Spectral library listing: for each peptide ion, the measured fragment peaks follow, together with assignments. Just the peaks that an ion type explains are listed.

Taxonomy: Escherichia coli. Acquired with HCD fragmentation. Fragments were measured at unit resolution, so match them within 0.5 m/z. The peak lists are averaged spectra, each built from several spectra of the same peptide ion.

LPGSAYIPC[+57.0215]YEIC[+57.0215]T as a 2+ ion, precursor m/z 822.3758
(280.1,786) [y2] (355.2,65) [b4] (393.2,142) [y3] (398.3,76) [a5] (408.4,76) [b5-H2O] (426.2,93) [b5] (522.3,163) [y4] (561.3,309) [a6]
(571.4,168) [b6-H2O] (684.5,204) [b7-H2O] (702.5,999) [b7] (703.5,298) [b7 13C] (942.4,176) [y7] (959.5,335) [b9] (960.5,151) [b9 13C] (1122.7,154) [b10]
(1123.5,100) [b10 13C] (1233.6,64) [b11-H2O] (1251.6,460) [b11] (1252.6,220) [b11 13C] (1364.7,65) [b12] (1365.7,68) [b12 13C]
Match probability: 0.99